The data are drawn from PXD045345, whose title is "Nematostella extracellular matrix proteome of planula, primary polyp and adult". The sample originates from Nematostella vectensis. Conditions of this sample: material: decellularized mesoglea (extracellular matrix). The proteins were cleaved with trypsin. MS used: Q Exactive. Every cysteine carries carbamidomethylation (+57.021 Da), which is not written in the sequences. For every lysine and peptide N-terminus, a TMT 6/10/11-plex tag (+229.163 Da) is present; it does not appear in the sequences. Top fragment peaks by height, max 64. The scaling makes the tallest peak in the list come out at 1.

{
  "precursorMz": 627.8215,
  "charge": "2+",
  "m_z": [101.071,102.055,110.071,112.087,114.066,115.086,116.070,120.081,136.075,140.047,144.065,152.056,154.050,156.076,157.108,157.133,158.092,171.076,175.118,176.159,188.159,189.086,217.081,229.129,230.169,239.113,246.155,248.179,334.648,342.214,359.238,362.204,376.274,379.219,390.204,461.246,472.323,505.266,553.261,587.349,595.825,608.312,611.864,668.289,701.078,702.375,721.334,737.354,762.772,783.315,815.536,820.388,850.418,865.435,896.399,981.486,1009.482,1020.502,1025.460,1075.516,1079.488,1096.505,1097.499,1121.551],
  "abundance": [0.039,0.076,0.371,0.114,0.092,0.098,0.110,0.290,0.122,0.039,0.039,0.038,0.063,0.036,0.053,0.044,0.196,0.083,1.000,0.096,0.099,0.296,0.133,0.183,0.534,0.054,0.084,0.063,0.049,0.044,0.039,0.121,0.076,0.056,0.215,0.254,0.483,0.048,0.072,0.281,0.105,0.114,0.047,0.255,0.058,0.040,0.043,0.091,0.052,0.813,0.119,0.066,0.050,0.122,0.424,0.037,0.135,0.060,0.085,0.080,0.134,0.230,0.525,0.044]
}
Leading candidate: CYDDIIAR (prob. 99%)
Mods: only the fixed ones; Formula: C51[13C]4H88N13[15N]O17S; Calculated monoisotopic mass: 1253.6277 Da; Error: +0.6 ppm; Bonds covered: 7 of 7; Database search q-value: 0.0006; From protein: Phospholipase A2-like central domain-containing protein (NEMVEDRAFT_v1g106424, A7S6G1); Taxon: Nematostella vectensis; Neutral mass: 1253.628 Da; Residues the ladder does not order: none
Peak identities: 175.12 y(1), 783.32 b(4), 230.17 intact tag, 472.32 y(4), 896.40 b(5), 587.35 y(5), 668.29 b(3), 390.20 b(1), 158.09 y(1)-NH3, 229.13 y(2)-NH3, 1009.48 b(6), 865.44 y(7), 136.08 immonium Y, 362.20 a(1), 112.09 immonium R-NH3, 246.16 y(2), 553.26 b(2), 157.11 y(1)-H2O, 342.21 y(3)-NH3, 702.38 y(6), 359.24 y(3), 981.49 a(6)